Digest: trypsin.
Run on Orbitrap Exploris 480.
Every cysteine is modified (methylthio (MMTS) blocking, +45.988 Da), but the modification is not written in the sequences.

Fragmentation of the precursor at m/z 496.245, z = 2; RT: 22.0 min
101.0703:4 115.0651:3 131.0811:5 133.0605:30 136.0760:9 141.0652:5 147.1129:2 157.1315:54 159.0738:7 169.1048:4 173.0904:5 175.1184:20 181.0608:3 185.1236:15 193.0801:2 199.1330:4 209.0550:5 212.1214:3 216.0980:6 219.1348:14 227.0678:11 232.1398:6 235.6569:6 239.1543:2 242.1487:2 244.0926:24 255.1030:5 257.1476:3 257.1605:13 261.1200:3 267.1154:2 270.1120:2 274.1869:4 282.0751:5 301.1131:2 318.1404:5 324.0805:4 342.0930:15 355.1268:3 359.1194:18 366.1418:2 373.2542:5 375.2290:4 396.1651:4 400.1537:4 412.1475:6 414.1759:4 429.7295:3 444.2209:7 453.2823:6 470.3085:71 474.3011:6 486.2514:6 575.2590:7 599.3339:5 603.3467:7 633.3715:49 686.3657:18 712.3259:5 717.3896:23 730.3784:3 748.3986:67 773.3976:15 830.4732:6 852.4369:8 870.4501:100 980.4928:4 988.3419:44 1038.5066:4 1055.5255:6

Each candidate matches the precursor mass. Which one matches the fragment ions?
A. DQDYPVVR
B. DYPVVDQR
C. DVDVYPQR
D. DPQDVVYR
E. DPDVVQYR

The answer is A. Ion matches (b and y): 9 for A, 1 for B, 1 for C, 1 for D and 1 for E.

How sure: 0.99
Fragment matches: 101.0703: Q immonium; 136.0760: Y immonium; 175.1184: y1; 216.0980: a2; 227.0678: b2-17; 235.6569: y4^2; 244.0926: b2; 257.1605: y2-17; 274.1869: y2; 342.0930: b3-17; 359.1194: b3; 373.2542: y3; 429.7295: y7-18^2; 453.2823: y4-17; 470.3085: y4; 633.3715: y5; 748.3986: y6
Further peaks fit a co-eluting peptide: SAINEVVTR, 2+, precursor 494.77. Ions: 474.3011: y4; 603.3467: y5; 717.3896: y6; 830.4732: y7